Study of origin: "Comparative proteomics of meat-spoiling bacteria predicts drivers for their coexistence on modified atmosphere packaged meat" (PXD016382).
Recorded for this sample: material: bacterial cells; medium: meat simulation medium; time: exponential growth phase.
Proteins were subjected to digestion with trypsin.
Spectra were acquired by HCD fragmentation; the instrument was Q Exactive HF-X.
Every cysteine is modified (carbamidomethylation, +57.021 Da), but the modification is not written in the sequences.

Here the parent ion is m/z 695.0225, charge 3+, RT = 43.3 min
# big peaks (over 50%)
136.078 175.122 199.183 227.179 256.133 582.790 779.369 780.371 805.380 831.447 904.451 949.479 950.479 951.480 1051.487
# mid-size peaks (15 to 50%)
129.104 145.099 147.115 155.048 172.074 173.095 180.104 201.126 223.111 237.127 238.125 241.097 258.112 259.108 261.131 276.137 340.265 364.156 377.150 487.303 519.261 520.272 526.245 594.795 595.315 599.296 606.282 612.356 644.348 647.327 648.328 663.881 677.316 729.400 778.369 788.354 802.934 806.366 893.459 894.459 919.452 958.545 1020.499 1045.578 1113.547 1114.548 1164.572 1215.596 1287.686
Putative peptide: GNSYGFAVNQSGNEELLKR
Confidence: 99%
Close rivals: n/a
Mods: none
Calculated mass: 2082.0130 Da
Explained intensity: 21%
Cleavages seen: 9 of 18
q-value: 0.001
Protein match: Glutamine ABC transporter substrate-binding protein GlnH (BTBSAS_90038, A0A1D2L6T5)
Protein positions: 212-230
Order taken from the database: G1-N2, A7-V8, N9-Q10, G12-K18
Annotation: y1 at 175.122, y8 at 958.545, y9 at 1045.578, y11 at 1287.686, y11²⁺ at 644.348, y13²⁺ at 729.400, y14²⁺ at 802.934, y15²⁺ at 831.447, b2 at 172.074, b3 at 259.108, b2-NH3 at 155.048, b3-H2O at 241.097, b8-H2O at 778.369, internal GFA at 276.137, immonium Y at 136.078
Likely interfering peptide: ILLM(ox)VQAGDATDK [z=2] - y1 at 147.115, b2 at 227.179, b3 at 340.265, b4 at 487.303, y6 at 606.282, y7 at 677.316, y8 at 805.380, y9 at 904.451, y10 at 1051.487, y11 at 1164.572